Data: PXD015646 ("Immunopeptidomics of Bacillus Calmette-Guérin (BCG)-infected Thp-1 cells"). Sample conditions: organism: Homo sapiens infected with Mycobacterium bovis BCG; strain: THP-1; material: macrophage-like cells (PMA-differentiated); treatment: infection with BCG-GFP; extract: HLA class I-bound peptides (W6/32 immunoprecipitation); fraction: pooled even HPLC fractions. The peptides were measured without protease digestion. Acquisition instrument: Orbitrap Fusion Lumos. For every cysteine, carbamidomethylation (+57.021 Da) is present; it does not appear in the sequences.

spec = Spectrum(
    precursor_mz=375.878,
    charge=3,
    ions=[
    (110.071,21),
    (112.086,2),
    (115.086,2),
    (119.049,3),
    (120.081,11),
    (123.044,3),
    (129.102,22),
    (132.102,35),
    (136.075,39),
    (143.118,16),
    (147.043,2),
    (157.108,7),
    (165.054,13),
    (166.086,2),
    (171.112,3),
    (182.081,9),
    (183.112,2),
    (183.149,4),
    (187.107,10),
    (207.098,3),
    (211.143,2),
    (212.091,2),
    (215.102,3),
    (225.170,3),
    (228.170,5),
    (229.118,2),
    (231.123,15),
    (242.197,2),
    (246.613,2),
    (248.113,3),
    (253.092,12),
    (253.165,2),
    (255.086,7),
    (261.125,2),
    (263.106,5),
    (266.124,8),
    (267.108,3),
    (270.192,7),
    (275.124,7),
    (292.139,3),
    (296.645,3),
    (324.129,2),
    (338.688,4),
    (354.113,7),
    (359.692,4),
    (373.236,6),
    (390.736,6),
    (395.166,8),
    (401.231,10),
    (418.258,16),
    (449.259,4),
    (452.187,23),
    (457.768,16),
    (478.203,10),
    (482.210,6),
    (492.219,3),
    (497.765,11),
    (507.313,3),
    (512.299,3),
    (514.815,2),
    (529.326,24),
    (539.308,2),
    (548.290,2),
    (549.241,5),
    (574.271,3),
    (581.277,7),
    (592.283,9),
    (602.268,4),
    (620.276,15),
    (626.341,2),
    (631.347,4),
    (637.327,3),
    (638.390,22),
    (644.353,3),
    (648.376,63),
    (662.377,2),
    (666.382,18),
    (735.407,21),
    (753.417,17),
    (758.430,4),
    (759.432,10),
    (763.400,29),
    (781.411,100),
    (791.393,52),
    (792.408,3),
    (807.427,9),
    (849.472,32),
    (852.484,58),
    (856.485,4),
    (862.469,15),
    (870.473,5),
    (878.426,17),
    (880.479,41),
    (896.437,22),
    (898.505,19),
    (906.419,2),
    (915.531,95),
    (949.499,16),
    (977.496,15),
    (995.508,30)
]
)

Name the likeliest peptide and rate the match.
#1 RLMKHDVNL, confident

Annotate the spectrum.
mz,ion
781.411,b6
648.376,b5-18
852.484,a7
880.479,b7
132.102,y1
763.400,b6-18
529.326,b4
638.390,a5
110.071,Imm-H
666.382,b5
753.417,a6
862.469,b7-18
977.496,b8-17
497.765,b8^2
401.231,b3
270.192,b2
373.236,a3
512.299,b4-17
242.197,a2
229.118,y2-17
112.086,Imm-R-17
253.165,b2-17

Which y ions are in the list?
y1.

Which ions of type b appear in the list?
b2, b3, b4, b5, b6, b7 and b8.

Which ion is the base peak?
m/z 781.411: b6, the first 6 residues (RLMKHD), charge 1+.

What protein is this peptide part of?
Pre-mRNA-processing-splicing factor 8 (PRPF8, Q6P2Q9, Homo sapiens), residues 1141 to 1149.